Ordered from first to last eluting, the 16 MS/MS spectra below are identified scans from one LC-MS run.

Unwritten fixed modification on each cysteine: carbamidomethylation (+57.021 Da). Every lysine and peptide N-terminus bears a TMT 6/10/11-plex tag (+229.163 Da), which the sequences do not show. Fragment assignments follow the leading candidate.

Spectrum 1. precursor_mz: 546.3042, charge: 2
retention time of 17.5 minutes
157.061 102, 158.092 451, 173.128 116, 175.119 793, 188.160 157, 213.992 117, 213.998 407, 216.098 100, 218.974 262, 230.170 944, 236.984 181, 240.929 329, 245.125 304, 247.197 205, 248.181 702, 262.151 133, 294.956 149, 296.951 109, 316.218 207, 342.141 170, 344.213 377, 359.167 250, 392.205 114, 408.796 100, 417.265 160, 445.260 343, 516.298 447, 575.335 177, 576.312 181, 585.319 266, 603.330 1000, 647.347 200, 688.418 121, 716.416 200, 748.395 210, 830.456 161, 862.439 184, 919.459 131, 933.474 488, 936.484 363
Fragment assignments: 175.12 is y1, 262.15 is y2, 576.31 is y5, 647.35 is y6, 748.40 is y7, 344.21 is b1, 445.26 is b2, 516.30 is b3, 603.33 is b4, 716.42 is b5, 830.46 is b6, 158.09 is y1-NH3, 245.13 is y2-NH3, 359.17 is y3-NH3, 585.32 is b4-H2O, 316.22 is a1, 417.27 is a2, 575.34 is a4, 688.42 is a5, 230.17 is cleaved tag
Top hit: NTASLNSR, probability 99%
Intensity explained: 61%; Bond coverage: 7 of 7; Residues the ladder does not order: none

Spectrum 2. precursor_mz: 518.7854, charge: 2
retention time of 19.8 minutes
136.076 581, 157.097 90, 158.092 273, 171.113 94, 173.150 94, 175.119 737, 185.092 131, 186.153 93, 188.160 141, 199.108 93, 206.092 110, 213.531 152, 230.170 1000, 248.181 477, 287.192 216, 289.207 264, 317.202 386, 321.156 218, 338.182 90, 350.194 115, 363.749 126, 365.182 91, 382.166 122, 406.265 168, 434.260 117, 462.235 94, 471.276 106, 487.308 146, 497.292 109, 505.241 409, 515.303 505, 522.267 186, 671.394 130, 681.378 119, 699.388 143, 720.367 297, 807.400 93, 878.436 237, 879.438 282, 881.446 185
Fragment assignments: 175.12 is y1, 338.18 is y2, 522.27 is y4, 720.37 is y6, 317.20 is b1, 515.30 is b3, 699.39 is b5, 158.09 is y1-NH3, 321.16 is y2-NH3, 505.24 is y4-NH3, 497.29 is b3-H2O, 681.38 is b5-H2O, 289.21 is a1, 487.31 is a3, 671.39 is a5, 157.10 is PS-CO internal, 171.11 is PT-CO internal, 185.09 is PS internal, 199.11 is PT internal, 136.08 is imm. Y, 230.17 is cleaved tag
Top hit: SPTPSYR, probability 95%
Intensity explained: 67%; Bond coverage: 4 of 6; Residues the ladder does not order: P2-T3, P4-S5

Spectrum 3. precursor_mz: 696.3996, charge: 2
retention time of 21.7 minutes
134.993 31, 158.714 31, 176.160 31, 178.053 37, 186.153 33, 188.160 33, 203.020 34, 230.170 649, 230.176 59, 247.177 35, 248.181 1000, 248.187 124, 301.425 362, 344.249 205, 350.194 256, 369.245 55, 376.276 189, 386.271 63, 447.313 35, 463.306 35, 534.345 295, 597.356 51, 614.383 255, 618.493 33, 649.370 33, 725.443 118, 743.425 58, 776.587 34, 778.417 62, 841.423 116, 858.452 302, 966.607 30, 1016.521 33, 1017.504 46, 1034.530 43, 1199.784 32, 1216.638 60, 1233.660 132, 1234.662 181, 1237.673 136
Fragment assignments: 376.28 is y1, 447.31 is y2, 534.35 is y3, 649.37 is y4, 778.42 is y5, 386.27 is b1, 614.38 is b3, 743.43 is b4, 858.45 is b5, 1016.52 is b7, 597.36 is b3-NH3, 841.42 is b5-NH3, 230.17 is cleaved tag
Top hit: RLDEDSAK, probability 99%
Intensity explained: 40%; Bond coverage: 6 of 7; Residues the ladder does not order: L2-D3

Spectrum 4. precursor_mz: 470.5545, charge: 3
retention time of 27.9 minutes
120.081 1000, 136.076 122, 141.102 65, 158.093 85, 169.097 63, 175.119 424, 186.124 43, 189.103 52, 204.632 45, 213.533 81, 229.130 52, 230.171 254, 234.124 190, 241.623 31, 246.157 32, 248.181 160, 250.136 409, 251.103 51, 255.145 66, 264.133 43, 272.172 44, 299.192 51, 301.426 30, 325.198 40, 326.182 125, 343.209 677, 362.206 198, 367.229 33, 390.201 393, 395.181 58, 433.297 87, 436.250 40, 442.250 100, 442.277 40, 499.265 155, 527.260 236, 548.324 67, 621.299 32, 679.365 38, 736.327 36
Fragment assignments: 175.12 is y1, 246.16 is y2, 343.21 is y3, 621.30 is y5, 736.33 is y6, 390.20 is b1, 527.26 is b2, 264.13 is b2^2+, 395.18 is b4^2+, 158.09 is y1-NH3, 229.13 is y2-NH3, 325.20 is y3-H2O, 326.18 is y3-NH3, 362.21 is a1, 499.27 is a2, 141.10 is PA-CO internal, 169.10 is PA internal, 120.08 is imm. F, 136.08 is imm. Y, 230.17 is cleaved tag
Top hit: CHFDYDPAR, probability 99%
Intensity explained: 71%; Bond coverage: 7 of 8; Residues the ladder does not order: Y5-D6

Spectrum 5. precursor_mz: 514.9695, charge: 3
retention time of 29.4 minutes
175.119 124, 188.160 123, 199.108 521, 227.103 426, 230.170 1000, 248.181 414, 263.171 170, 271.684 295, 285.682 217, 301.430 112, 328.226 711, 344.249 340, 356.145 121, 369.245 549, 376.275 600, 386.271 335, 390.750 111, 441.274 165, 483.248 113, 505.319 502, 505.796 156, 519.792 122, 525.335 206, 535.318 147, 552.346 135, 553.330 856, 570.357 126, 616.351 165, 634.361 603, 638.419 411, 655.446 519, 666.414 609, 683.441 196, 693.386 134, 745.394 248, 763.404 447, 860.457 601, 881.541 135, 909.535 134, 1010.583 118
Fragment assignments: 376.28 is y1, 505.32 is y2, 634.36 is y3, 763.40 is y4, 860.46 is y5, 386.27 is b1, 570.36 is b3, 285.68 is b3^2+, 683.44 is b4, 390.75 is b5^2+, 909.54 is b6, 519.79 is b7^2+, 616.35 is y3-H2O, 745.39 is y4-H2O, 552.35 is b3-H2O, 553.33 is b3-NH3, 666.41 is b4-NH3, 655.45 is a4, 881.54 is a6, 199.11 is PE-CO internal, 227.10 is PE internal, 356.15 is PEE internal, 230.17 is cleaved tag
Top hit: RPSLPEEEK, probability 99%
Intensity explained: 67%; Bond coverage: 7 of 8; Residues the ladder does not order: P2-S3

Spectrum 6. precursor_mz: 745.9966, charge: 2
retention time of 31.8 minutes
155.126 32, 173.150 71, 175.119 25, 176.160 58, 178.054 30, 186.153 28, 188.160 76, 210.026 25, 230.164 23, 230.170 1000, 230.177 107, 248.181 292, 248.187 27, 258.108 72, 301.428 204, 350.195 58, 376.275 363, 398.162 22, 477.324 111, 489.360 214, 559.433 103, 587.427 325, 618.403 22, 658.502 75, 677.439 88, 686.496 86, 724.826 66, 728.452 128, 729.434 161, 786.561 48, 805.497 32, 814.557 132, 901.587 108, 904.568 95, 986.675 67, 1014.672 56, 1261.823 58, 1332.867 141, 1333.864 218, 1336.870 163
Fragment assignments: 376.28 is y1, 477.32 is y2, 677.44 is y4, 805.50 is y5, 904.57 is y6, 587.43 is b1, 686.50 is b2, 814.56 is b3, 901.59 is b4, 1014.67 is b5, 559.43 is a1, 658.50 is a2, 786.56 is a3, 986.68 is a5, 230.17 is cleaved tag
Top hit: KVQSLTK, probability 99%
Intensity explained: 54%; Bond coverage: 6 of 6; Residues the ladder does not order: none

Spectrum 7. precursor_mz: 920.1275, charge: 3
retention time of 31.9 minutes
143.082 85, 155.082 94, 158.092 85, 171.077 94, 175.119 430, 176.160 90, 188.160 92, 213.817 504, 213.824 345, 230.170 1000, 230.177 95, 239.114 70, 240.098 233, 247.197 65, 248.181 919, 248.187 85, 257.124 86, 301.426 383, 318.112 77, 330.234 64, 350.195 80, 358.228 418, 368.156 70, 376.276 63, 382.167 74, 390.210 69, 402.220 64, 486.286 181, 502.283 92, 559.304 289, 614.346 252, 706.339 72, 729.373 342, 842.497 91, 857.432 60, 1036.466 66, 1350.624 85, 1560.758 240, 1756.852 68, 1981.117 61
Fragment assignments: 175.12 is y1, 390.21 is y3, 1036.47 is y8, 1350.62 is y11, 1560.76 is y13, 358.23 is b1, 486.29 is b2, 614.35 is b3, 729.37 is b4, 857.43 is b5, 158.09 is y1-NH3, 382.17 is y6-NH3^2+, 1756.85 is y15-NH3, 330.23 is a1, 230.17 is cleaved tag
Top hit: QQQDQQGRPLSVQQQMMQQSR, probability 99%
Intensity explained: 45%; Bond coverage: 10 of 20; Residues the ladder does not order: Q6-R8, P9-L10, S11-Q13, Q14-Q18, Q19-S20

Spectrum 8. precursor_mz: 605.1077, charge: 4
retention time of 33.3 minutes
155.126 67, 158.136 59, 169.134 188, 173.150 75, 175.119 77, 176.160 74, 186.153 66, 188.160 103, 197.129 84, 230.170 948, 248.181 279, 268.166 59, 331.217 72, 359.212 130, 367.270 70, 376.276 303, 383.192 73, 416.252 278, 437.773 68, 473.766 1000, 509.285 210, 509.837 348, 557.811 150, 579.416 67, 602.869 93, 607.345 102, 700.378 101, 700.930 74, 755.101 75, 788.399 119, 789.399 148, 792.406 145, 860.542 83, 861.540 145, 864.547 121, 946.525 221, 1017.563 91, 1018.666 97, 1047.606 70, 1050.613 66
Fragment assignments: 376.28 is y1, 367.27 is y2^2+, 1018.67 is y5, 509.84 is y5^2+, 602.87 is y7^2+, 700.93 is y9^2+, 359.21 is b1, 416.25 is b3^2+, 946.53 is b4, 473.77 is b4^2+, 1017.56 is b5, 509.29 is b5^2+, 557.81 is b6^2+, 607.35 is b7^2+, 700.38 is b9^2+, 331.22 is a1, 169.13 is PV-CO internal, 197.13 is PV internal, 268.17 is APV internal, 383.19 is DAPV internal, 230.17 is cleaved tag
Top hit: EKDDAPVADGVEKK, probability 99%
Intensity explained: 71%; Bond coverage: 9 of 13; Residues the ladder does not order: K2-D3, A8-D9, G10-E12

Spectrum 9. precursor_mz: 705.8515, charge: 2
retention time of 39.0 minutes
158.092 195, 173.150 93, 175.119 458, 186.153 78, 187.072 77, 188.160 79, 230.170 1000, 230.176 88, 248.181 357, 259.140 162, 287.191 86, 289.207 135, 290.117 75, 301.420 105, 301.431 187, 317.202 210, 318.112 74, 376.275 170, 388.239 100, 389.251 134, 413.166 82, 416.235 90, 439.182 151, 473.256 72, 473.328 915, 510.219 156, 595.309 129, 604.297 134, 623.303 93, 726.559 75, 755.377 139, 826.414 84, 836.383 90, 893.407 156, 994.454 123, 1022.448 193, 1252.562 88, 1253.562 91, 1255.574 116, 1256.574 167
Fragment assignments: 175.12 is y1, 389.25 is y3, 287.19 is b1, 416.24 is b2, 473.26 is b3, 604.30 is b4, 836.38 is b6, 893.41 is b7, 1022.45 is b8, 158.09 is y1-NH3, 259.14 is y2-NH3, 388.24 is a2, 994.45 is a8, 290.12 is GMT internal, 318.11 is EGM internal, 230.17 is cleaved tag
Top hit: GEGMTMGELTR, probability 99%
Intensity explained: 45%; Bond coverage: 8 of 10; Residues the ladder does not order: T5-M6, L9-T10

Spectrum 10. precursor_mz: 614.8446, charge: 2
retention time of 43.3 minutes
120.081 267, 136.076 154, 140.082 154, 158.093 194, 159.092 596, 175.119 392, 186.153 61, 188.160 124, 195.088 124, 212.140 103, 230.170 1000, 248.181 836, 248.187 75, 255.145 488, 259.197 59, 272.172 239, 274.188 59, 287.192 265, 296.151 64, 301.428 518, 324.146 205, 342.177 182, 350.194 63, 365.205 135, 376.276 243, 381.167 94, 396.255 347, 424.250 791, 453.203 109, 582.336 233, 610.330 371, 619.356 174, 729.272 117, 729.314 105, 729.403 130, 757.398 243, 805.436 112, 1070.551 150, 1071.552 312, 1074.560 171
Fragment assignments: 175.12 is y1, 272.17 is y2, 619.36 is y5, 805.44 is y6, 287.19 is b1, 424.25 is b2, 610.33 is b3, 757.40 is b4, 158.09 is y1-NH3, 255.15 is y2-NH3, 342.18 is y3-NH3, 259.20 is a1, 396.26 is a2, 582.34 is a3, 729.40 is a4, 296.15 is HW-CO internal, 324.15 is HW internal, 120.08 is imm. F, 159.09 is imm. W, 230.17 is cleaved tag
Top hit: GHWFLSPR, probability 99%
Intensity explained: 63%; Bond coverage: 6 of 7; Residues the ladder does not order: L5-S6

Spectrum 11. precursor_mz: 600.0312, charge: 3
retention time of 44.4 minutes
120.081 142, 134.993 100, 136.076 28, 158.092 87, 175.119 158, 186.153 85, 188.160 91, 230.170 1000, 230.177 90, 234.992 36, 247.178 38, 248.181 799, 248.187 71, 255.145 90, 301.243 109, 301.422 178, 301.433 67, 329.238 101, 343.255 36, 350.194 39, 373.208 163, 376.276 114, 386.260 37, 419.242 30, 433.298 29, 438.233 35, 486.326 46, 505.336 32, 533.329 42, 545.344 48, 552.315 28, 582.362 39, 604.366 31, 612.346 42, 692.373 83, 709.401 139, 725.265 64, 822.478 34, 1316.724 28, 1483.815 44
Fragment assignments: 175.12 is y1, 612.35 is y6, 709.40 is y7, 329.24 is b1, 386.26 is b2, 533.33 is b3, 604.37 is b4, 545.34 is b7^2+, 158.09 is y1-NH3, 255.15 is y2-NH3, 692.37 is y7-NH3, 301.24 is a1, 505.34 is a3, 438.23 is PPVSG internal, 486.33 is AGK internal, 120.08 is imm. F, 230.17 is cleaved tag
Top hit: VGFAAGKPPVSGPR, probability 99%
Intensity explained: 50%; Bond coverage: 7 of 13; Residues the ladder does not order: A5-K7, P9-P13

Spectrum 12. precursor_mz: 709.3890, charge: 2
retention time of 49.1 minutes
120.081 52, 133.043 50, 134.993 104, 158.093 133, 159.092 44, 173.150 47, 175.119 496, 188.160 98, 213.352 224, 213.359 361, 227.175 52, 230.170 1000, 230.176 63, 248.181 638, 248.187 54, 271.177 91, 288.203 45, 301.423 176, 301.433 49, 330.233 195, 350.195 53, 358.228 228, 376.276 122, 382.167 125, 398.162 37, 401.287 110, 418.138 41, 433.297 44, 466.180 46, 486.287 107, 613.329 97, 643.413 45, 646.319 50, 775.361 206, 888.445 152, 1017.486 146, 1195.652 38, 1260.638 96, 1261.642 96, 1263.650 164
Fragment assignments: 175.12 is y1, 288.20 is y2, 401.29 is y3, 643.41 is y5, 358.23 is b1, 486.29 is b2, 646.32 is b3, 775.36 is b4, 888.45 is b5, 1017.49 is b6, 158.09 is y1-NH3, 271.18 is y2-NH3, 330.23 is a1, 418.14 is QCE internal, 133.04 is imm. C(cam), 230.17 is cleaved tag
Top hit: QQCELELLR, probability 99%
Intensity explained: 52%; Bond coverage: 8 of 8; Residues the ladder does not order: none

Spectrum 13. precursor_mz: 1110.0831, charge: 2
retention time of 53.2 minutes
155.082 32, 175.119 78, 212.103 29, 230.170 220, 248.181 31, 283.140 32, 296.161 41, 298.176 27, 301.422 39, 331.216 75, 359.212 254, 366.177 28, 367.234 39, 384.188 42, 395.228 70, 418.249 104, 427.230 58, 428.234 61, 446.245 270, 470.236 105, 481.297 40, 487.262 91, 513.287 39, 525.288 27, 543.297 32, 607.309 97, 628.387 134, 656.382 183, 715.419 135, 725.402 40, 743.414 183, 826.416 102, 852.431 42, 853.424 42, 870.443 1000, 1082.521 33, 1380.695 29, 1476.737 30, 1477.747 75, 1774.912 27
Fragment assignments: 175.12 is y1, 487.26 is y5, 870.44 is y10, 1082.52 is y12, 1476.74 is y16, 359.21 is b1, 446.25 is b2, 543.30 is b3, 656.38 is b4, 743.41 is b5, 470.24 is y5-NH3, 852.43 is y10-H2O, 853.42 is y10-NH3, 428.23 is b2-H2O, 525.29 is b3-H2O, 725.40 is b5-H2O, 331.22 is a1, 418.25 is a2, 628.39 is a4, 715.42 is a5, 155.08 is PG internal, 212.10 is PGG internal, 283.14 is PGGA internal, 296.16 is PPT internal, 298.18 is SPL internal, 384.19 is PGGAT internal, 395.23 is PLSP internal, 607.31 is PPTVPD internal, 230.17 is cleaved tag
Top hit: ESPLSPPTVPDPGGATPGSAR, probability 90%
Intensity explained: 87%; Bond coverage: 9 of 20; Residues the ladder does not order: P6-V9, P10-D11, P12-T16, P17-A20

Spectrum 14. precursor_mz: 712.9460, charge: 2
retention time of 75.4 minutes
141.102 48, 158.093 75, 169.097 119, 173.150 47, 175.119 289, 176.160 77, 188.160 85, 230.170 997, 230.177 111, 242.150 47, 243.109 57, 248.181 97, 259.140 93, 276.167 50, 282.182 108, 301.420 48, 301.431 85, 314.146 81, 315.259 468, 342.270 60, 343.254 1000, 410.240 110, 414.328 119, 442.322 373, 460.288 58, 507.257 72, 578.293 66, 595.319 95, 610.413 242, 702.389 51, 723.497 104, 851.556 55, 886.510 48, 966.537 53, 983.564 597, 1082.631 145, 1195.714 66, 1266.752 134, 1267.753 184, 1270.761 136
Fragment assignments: 175.12 is y1, 276.17 is y2, 460.29 is y4, 702.39 is y6, 886.51 is y8, 983.56 is y9, 1082.63 is y10, 343.25 is b1, 442.32 is b2, 610.41 is b4, 723.50 is b5, 851.56 is b6, 158.09 is y1-NH3, 259.14 is y2-NH3, 966.54 is y9-NH3, 315.26 is a1, 414.33 is a2, 141.10 is PA-CO internal, 169.10 is PA internal, 242.15 is LQ internal, 243.11 is QN internal, 282.18 is PAL internal, 314.15 is QNA internal, 410.24 is PALQ internal, 595.32 is PALQNA internal, 230.17 is cleaved tag
Top hit: LVPALQNAITR, probability 99%
Intensity explained: 81%; Bond coverage: 9 of 10; Residues the ladder does not order: A8-I9

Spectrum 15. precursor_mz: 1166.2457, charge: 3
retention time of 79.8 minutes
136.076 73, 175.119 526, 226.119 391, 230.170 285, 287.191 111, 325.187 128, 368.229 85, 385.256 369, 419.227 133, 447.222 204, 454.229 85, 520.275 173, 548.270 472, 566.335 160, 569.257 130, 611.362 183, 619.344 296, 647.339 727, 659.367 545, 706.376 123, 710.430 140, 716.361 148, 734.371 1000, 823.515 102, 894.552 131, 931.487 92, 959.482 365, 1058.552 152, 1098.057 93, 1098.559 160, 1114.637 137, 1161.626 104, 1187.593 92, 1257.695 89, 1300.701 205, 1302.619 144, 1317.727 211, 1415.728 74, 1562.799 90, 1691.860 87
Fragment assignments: 175.12 is y1, 385.26 is y3, 566.34 is y10^2+, 1317.73 is y12, 659.37 is y12^2+, 1098.06 is y20^2+, 287.19 is b1, 447.22 is b2, 548.27 is b3, 647.34 is b4, 734.37 is b5, 959.48 is b7, 1058.55 is b8, 1187.59 is b9, 1302.62 is b10, 368.23 is y3-NH3, 611.36 is y5-NH3, 710.43 is y6-NH3, 823.52 is y7-NH3, 894.55 is y8-NH3, 1114.64 is y10-NH3, 1300.70 is y12-NH3, 1415.73 is y13-NH3, 1562.80 is y14-NH3, 716.36 is b5-H2O, 419.23 is a2, 520.28 is a3, 619.34 is a4, 706.38 is a5, 931.49 is a7, 226.12 is PQ internal, 325.19 is PQV internal, 454.23 is PQVE internal, 569.26 is PQVED internal, 136.08 is imm. Y, 230.17 is cleaved tag, 1098.56 is y20^2+ isotope
Top hit: GCTVSPQVEDSEGTIQFDGEGYALVSRPIR, probability 90%
Intensity explained: 97%; Bond coverage: 13 of 29; Residues the ladder does not order: P6-Q7, S11-D18, G19-E20, G21-R27, P28-I29

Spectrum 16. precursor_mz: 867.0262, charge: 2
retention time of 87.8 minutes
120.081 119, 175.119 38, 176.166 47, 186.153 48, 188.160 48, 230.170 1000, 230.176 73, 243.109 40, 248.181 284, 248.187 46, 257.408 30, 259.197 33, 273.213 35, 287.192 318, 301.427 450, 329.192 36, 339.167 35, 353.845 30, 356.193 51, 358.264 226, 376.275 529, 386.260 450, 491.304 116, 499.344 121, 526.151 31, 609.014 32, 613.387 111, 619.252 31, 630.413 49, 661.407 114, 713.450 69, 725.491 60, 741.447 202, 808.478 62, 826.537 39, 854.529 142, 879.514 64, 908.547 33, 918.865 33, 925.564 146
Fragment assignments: 376.28 is y1, 491.30 is y2, 661.41 is y4, 808.48 is y5, 879.51 is y6, 287.19 is b1, 386.26 is b2, 499.34 is b3, 613.39 is b4, 741.45 is b5, 854.53 is b6, 925.56 is b7, 908.55 is b7-NH3, 259.20 is a1, 358.26 is a2, 713.45 is a5, 826.54 is a6, 243.11 is NQ internal, 356.19 is INQ internal, 120.08 is imm. F, 230.17 is cleaved tag
Top hit: GVINQLAFGIDK, probability 99%
Intensity explained: 74%; Bond coverage: 10 of 11; Residues the ladder does not order: G9-I10

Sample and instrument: The sample analysed here came from Mus musculus. Conditions of this sample: run type: fraction series; material: hippocampus; time: 12 months of age; extract: RIPA-insoluble fraction (8 M urea, 2% SDS); tmt mix: wild type and N40K transgenic; fraction: 32. The digesting enzyme was trypsin. MS2 spectra: HCD, acquired on Q Exactive HF.